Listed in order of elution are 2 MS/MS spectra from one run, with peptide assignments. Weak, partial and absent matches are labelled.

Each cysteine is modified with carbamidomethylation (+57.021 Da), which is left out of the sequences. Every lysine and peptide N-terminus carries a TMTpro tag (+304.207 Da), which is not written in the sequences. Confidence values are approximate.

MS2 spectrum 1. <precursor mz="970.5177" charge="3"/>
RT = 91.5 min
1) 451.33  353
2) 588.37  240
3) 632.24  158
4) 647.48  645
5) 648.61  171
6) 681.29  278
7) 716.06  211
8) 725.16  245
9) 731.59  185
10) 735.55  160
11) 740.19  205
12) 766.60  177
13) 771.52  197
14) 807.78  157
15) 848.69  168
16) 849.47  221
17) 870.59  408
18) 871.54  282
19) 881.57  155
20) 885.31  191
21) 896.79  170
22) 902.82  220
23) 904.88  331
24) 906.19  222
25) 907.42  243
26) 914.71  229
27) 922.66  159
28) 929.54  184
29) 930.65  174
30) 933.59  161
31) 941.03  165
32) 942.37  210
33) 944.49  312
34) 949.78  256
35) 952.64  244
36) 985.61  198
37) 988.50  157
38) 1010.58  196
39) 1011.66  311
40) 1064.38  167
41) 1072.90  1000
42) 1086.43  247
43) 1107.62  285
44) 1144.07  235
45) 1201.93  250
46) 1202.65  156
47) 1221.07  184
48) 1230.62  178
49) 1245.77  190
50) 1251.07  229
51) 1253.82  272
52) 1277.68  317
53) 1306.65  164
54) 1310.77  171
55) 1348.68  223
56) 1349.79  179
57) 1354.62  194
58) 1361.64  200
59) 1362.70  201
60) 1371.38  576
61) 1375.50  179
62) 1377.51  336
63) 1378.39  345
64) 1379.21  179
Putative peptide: VGFYVN[Deamidated]TFQSIAGLEENFHK (very likely, 90%)
Share of listed intensity explained: 32%; Backbone bonds with an ion: 13 of 19; Measured neutral mass: 2908.531 Da
Fragment ions:
* 451.33 = y1 +K
* 588.37 = y2 +H
* 735.55 = y3 +F
* 849.47 = y4 +N
* 1107.62 = y6 +EE
* 1277.68 = y8 +GL
* 1348.68 = y9 +A
* 731.59 = y10^2 +I
* 1253.82 = y19^2
* 771.52 = b4
* 870.59 = b5 +V
* 985.61 = b6 +N[Deamidated]
* 1361.64 = b9 +TFQ
* 725.16 = b10^2 +S
* 1202.65 = y7-18
* 1011.66 = y15-18^2
* 716.06 = b10-18^2
* 1221.07 = b19-18^2
* 871.54 = b5 13C
* 1349.79 = y9 13C
* 1362.70 = b9 13C

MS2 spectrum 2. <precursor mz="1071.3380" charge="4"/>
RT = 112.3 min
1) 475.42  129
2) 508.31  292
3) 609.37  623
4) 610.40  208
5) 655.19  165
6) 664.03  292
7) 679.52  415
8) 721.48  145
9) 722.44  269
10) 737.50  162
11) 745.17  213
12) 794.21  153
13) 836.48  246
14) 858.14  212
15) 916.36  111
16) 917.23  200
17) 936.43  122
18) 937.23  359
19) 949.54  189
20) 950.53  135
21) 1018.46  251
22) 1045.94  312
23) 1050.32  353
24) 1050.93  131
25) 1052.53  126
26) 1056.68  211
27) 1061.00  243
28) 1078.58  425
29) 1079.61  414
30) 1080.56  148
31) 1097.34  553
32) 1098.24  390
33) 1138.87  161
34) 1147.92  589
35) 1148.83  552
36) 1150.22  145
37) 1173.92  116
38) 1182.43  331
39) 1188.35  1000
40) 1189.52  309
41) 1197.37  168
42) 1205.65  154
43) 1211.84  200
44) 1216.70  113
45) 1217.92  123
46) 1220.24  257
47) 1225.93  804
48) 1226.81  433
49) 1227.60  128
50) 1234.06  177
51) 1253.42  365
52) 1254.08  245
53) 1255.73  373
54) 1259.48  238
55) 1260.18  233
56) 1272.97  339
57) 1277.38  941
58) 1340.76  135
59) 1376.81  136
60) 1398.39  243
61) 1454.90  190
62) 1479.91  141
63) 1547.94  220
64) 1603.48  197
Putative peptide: AVFVDLEPTVIDEVRTGTYRQ[Deamidated]LFHPEQLITGK picked at isotope +1 (likely, 65%) / AVFVDLEPTVIDEVRTGTYRQLFHPEQLITGK picked at isotope +2 (long shot, 15%) / AVFVDLEPTVIDEVRTGTYRQLFHPEQ[Deamidated]LITGK picked at isotope +1 (long shot, 10%)
Measured neutral mass: 4281.323 Da (M+1 peak)
Fragment ions for the first candidate:
* 508.31 = y2 +GK
* 609.37 = y3 +T
* 722.44 = y4 +I
* 664.03 = y9^2
* 737.50 = y10^2 +F
* 794.21 = y11^2 +L
* 1097.34 = y16^2
* 1147.92 = y17^2 +T
* 1225.93 = y18^2 +R
* 721.48 = b4
* 836.48 = b5 +D
* 949.54 = b6 +L
* 1078.58 = b7 +E
* 1205.65 = b19^2
* 1216.70 = y18-18^2
* 475.42 = b2 or b6^2
* 610.40 = y3 13C
* 950.53 = b6 13C

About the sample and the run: The sample originates from Homo sapiens. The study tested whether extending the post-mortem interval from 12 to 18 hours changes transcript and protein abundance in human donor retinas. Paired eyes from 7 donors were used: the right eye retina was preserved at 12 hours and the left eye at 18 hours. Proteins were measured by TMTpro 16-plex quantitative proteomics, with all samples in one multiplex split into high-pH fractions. Recorded for this sample: material: retina (macular punch inferior to fovea); mixed in multiplex: post-mortem interval 12 h and 18 h, 7 donors; fraction: high pH fraction 30% acetonitrile. The proteins had been digested by trypsin. Spectra were recorded on Orbitrap Eclipse using CID fragmentation. Low-resolution MS/MS; allow 0.5 m/z on fragment masses.